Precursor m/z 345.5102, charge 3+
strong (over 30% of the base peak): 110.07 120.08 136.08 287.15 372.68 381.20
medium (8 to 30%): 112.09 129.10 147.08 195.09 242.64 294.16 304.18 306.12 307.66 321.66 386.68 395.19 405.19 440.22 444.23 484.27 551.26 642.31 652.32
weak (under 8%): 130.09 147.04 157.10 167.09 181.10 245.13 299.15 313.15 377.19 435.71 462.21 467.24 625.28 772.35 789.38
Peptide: FRYQGHVGA - almost certain, 99%
Molecular formula: C47H67N15O12; Precursor error: -0.6 ppm; Share of listed intensity explained: 67%; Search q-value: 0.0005; Taxon: Homo sapiens; Measured neutral mass: 1033.509 Da; Order not shown by the fragments: G8-A9
Matched peaks:
imm(H)	110.07
imm(R-NH3)	112.09
imm(F)	120.08
int VG-CO	129.10
imm(Y)	136.08
y2	147.08
int VG	157.10
int GH-CO	167.09
int GH	195.09
b2-NH3	287.15
int GHV	294.16
b2	304.18
b6-NH3++	386.68
b6++	395.19
y5	440.22
y8++	444.23
b3	467.24
y6-NH3	551.26
b5	652.32
b6-NH3	772.35
b6	789.38

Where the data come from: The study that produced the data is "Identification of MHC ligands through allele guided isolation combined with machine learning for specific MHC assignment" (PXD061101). Organism(s): Homo sapiens. Sample conditions: strain: LP-1; material: cell line MHC class I immunopeptides; extract: 35% acetonitrile C18 elution. Enzyme: none (no digestion step). Mass spectrometer: Q Exactive. Fragmentation method: HCD.